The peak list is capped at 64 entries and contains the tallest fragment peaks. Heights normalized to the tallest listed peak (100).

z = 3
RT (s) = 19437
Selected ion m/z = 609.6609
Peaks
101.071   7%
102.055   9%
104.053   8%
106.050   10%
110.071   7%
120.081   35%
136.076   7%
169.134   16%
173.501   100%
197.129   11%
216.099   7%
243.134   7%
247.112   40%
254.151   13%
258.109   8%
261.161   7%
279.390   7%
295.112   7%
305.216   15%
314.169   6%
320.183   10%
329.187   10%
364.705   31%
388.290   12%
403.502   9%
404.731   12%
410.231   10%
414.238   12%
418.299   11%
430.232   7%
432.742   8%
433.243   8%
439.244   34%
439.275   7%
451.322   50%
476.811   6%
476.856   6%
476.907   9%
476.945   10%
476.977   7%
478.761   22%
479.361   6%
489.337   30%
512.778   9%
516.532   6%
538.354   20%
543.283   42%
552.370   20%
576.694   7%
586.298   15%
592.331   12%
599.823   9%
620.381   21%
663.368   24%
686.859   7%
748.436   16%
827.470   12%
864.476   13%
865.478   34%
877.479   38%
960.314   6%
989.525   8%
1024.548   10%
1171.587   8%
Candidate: (+304.21)-LAMQEFM(+15.99)ILPVGAS
ID confidence: almost certain, 99%
Mods: a TMTpro tag on the N-terminus and oxidation on M7
Monoisotopic mass: 1825.9643 Da
Mass error: -1.9 ppm
Bonds covered: 9 of 13
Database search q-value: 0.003
Neutral mass: 1825.961 Da
Order taken from the database: P10-A13
What each peak is: y1 at 106.05; y5 at 430.23; b1 at 418.30; b2 at 489.34; b3 at 620.38; b4 at 748.44; b5 at 877.48; b6 at 1024.55; b7 at 1171.59; y3-H2O at 216.10; internal-PVG at 254.15; imm. Q at 101.07; imm. E at 102.06; imm. M at 104.05; imm. F at 120.08; cleaved tag at 305.22

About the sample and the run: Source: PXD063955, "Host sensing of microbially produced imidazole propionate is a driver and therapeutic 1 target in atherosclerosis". The biological material was derived from Mus musculus. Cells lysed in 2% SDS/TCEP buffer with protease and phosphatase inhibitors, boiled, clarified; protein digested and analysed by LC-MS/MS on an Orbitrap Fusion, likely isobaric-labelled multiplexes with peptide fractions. The enzyme used for digestion was trypsin. The instrument in this experiment was Orbitrap Fusion; ions were fragmented by HCD.